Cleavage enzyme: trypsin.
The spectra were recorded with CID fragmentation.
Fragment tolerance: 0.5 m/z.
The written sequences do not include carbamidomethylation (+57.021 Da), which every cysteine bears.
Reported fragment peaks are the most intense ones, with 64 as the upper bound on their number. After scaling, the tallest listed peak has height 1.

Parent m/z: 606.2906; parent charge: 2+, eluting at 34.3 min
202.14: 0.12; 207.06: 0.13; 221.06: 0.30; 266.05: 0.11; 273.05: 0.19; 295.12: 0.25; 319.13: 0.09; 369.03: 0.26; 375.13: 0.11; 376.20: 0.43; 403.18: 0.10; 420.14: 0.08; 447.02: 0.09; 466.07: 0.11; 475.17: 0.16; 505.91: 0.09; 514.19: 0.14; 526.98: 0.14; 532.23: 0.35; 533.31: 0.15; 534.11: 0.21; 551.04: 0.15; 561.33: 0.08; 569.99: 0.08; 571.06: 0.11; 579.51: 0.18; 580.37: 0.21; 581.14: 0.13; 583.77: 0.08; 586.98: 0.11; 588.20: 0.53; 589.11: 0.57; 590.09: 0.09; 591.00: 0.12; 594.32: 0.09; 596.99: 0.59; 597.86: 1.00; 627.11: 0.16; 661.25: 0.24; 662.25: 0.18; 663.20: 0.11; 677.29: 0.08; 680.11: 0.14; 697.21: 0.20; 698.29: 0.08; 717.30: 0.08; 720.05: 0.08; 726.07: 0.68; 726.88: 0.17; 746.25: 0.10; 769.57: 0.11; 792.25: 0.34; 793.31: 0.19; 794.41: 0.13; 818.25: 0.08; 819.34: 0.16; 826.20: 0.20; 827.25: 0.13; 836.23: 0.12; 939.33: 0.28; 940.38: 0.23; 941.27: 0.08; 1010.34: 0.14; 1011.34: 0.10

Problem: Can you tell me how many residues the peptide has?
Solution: 11 residues.

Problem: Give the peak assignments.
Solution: {"596.99": "prec-H2O 2+", "376.20": "y3", "532.23": "y5", "792.25": "y7", "939.33": "y8", "661.25": "y6", "534.11": "b5-NH3", "273.05": "b3", "793.31": "y7 iso1", "475.17": "y4", "819.34": "b8-NH3", "533.31": "y5 iso1", "551.04": "b5", "1010.34": "y9", "514.19": "y5-H2O", "680.11": "b6", "836.23": "b8", "202.14": "b2", "1011.34": "y9 iso1", "505.91": "y9 2+", "818.25": "b8-H2O", "420.14": "b4"}

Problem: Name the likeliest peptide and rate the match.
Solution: SNAFMEGVTQK [99%]

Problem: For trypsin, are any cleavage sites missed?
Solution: No site was missed.

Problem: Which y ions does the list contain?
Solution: y3, y4, y5, y6, y7, y8 and y9.